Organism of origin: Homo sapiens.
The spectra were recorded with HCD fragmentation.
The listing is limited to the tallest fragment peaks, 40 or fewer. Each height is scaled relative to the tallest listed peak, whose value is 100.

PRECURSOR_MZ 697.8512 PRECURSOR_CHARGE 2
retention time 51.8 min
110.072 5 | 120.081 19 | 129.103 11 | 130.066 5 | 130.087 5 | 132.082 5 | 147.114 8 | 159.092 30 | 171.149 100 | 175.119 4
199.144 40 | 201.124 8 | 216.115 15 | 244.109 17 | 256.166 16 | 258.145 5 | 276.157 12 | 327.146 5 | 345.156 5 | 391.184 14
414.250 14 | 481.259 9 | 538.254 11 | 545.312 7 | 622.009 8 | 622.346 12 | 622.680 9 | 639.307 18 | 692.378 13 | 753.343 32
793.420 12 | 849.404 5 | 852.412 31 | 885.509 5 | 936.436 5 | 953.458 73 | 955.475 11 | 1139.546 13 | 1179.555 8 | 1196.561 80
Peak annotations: y1 +K (147.11); y2 +E (276.16); y3 +D (391.18); y4 +F (538.25); y5 +T (639.31); y6 +N (753.34); y7 +V (852.41); y8 +T (953.46); y9 +W (1139.55); y10 +G (1196.56); b2 +VV (199.14); b3 +G (256.17); y1-H2O (129.10); y1-NH3 (130.09); y2-H2O (258.15); y8-NH3 (936.44); a2 (171.15); TV internal (201.12); GW-CO internal (216.12); GW internal (244.11); GWT-H2O internal (327.15); GWT internal (345.16); immonium F (120.08); immonium W (159.09)
Sequence: VVGWTVNTFDEK, 0.99
Chemical formula: C64H95N15O20 | Calculated monoisotopic mass: 1393.6878 Da | Bond coverage: 10 of 11 | Stretches of unproven order: none